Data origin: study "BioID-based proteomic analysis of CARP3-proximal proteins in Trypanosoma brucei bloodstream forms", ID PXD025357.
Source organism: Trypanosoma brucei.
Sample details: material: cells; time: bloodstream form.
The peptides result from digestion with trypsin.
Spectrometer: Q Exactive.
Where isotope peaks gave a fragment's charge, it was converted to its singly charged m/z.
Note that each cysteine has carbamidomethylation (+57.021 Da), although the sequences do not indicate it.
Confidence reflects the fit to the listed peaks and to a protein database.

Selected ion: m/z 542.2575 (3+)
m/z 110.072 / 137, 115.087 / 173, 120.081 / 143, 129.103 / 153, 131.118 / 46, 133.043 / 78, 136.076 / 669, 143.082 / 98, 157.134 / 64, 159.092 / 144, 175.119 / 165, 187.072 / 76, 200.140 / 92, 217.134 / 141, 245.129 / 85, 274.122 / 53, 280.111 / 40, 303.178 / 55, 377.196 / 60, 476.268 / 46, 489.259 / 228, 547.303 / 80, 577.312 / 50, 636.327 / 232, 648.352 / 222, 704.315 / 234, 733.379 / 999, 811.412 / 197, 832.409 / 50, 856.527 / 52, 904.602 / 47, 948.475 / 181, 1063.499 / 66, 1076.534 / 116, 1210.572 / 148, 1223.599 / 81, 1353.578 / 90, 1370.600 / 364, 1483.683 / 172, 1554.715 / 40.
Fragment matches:
immonium F 120.08
immonium C(cam) 133.04
immonium W 159.09
y1 175.12
y7 704.32
y8 832.41
y10 1076.53
y11 1223.60
Top candidate: SGAWFPFKPCGGSAR
Posterior probability: 0.75